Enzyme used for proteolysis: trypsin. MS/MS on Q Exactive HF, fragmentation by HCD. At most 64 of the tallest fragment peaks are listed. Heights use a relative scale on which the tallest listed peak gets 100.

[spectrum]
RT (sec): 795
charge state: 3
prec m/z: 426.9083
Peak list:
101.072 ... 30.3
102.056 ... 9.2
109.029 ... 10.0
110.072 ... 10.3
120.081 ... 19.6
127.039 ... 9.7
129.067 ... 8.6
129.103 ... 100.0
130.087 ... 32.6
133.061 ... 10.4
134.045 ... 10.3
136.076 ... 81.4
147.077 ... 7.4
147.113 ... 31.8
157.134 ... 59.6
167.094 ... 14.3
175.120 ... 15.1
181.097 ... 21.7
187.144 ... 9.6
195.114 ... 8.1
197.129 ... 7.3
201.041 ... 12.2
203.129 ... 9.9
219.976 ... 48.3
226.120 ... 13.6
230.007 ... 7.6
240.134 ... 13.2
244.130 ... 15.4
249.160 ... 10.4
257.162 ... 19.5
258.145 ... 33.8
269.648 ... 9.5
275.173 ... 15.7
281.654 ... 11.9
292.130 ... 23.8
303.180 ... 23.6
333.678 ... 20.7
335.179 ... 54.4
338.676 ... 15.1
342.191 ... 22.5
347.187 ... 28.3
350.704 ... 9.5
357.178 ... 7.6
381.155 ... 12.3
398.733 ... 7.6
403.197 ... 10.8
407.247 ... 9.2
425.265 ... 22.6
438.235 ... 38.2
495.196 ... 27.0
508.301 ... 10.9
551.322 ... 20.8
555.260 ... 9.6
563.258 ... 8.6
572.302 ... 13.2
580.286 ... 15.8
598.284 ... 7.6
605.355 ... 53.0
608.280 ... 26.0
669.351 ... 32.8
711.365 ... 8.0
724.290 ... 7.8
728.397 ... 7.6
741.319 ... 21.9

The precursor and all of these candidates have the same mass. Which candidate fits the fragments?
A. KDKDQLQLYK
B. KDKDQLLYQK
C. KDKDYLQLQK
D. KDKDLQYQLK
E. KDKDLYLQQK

The peptide is KDKDQLLYQK (B). Matched ions (b and y): 4 for A, 6 for B, 3 for C, 4 for D and 3 for E.

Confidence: 99%
Peak identities: 101.072 [imm Q], 129.103 [y1-H2O], 130.087 [y1-NH3], 136.076 [imm Y], 147.113 [y1], 226.120 [b2-H2O], 244.130 [b2], 257.162 [y2-H2O], 258.145 [y2-NH3], 275.173 [y2], 357.178 [DQL internal], 438.235 [y3], 551.322 [y4], 598.284 [b5-NH3], 711.365 [b6-NH3], 728.397 [b6]